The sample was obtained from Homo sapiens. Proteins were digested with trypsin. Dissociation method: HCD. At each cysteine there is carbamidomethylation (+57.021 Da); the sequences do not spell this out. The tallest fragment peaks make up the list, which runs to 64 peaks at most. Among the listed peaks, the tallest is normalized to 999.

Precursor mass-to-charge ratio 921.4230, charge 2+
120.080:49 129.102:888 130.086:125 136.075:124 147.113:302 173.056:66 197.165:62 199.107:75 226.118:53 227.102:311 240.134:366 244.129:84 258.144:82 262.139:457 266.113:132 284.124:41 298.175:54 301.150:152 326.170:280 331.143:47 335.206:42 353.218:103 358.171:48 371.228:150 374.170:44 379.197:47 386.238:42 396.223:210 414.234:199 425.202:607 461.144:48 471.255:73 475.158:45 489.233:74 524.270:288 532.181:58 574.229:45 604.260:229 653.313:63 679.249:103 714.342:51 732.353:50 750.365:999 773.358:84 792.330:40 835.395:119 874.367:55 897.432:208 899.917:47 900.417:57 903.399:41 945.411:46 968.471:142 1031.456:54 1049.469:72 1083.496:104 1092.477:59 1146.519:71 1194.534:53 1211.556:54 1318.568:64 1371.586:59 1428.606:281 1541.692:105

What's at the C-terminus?
Lysine, symbol K.

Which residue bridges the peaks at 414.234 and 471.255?
They sit 57.021 apart, and that matches glycine (G) (residue mass 57.021).

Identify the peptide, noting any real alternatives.
(+43.01)-EKLGCQDAFPEVYDK
Confidence in the match: almost certain, 99%

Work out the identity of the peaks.
750.365 y6
129.102 y1-18
425.202 y3
262.139 y2
227.102 internal PE
147.113 y1
524.270 y4
1428.606 y12
326.170 internal PEV
604.260 internal PEVYD
396.223 b3-18
897.432 y7
414.234 b3
301.150 b2
968.471 y8
130.086 y1-17
136.075 immonium Y
835.395 y14^2
1541.692 y13
1083.496 y9
244.129 y2-18
199.107 internal PE-28
489.233 internal PEVY
471.255 b4
173.056 b1
1318.568 b11
653.313 y5
1092.477 b9
1371.586 y11
874.367 b7
1211.556 y10
1194.534 y10-17
732.353 y6-18
120.080 immonium F
461.144 internal GCQD
331.143 internal LGC
945.411 b8
475.158 internal CQDA
374.170 internal FPE
386.238 a3
284.124 b2-17

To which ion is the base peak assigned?
That peak, m/z 750.365, is y6: the last 6 residues (PEVYDK), charge 1+.

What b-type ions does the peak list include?
b1, b2, b3, b4, b7, b8, b9 and b11.

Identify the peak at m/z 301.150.
m/z 301.150 is b2: the first 2 residues (EK), charge 1+.